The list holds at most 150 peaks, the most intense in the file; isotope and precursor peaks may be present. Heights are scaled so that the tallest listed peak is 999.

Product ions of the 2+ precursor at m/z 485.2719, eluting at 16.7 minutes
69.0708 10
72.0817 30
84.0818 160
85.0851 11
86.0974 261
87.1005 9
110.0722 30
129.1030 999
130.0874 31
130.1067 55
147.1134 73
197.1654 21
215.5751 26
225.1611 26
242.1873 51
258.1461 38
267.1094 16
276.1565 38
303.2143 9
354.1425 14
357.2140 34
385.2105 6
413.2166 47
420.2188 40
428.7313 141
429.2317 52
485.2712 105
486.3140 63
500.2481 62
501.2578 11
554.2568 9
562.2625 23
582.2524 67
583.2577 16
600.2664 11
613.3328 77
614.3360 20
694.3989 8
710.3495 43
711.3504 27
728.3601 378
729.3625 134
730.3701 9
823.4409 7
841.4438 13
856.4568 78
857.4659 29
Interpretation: IKDLSHEK (0.99)
Theoretical neutral mass: 968.5291 Da
Mass error: +0.2 ppm
Protein match: S-adenosylmethionine synthase (PF3D7_0922200, Q7K6A4)
Location: 390-397
Matched peaks: 84.08 K-NH3 immonium, 85.09 K-NH3 immonium isotope, 86.10 L/I immonium, 87.10 L/I immonium isotope, 110.07 H immonium, 129.10 y1-H2O, 130.09 y1-NH3, 130.11 y1-H2O isotope, 147.11 y1, 225.16 b2-NH3, 242.19 b2, 258.15 y2-H2O, 267.11 internal HE, 276.16 y2, 354.14 internal SHE, 357.21 b3, 413.22 y3, 420.22 y7-NH3++, 428.73 y7++, 429.23 y7++ isotope, 485.27 precursor++, 500.25 y4, 613.33 y5, 614.34 y5 isotope, 710.35 y6-H2O, 711.35 y6-H2O isotope, 728.36 y6, 729.36 y6 isotope, 730.37 y6 2nd isotope, 823.44 b7, 856.46 y7, 857.47 y7 isotope

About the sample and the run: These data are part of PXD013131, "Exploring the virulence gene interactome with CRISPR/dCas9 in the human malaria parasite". This one is from Plasmodium falciparum 3D7. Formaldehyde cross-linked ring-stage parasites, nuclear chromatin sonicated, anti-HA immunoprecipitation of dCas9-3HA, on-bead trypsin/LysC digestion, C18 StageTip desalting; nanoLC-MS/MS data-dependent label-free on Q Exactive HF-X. Recorded for this sample: strain: 3D7. The peptides result from digestion with trypsin. Setup: Q Exactive HF-X, HCD.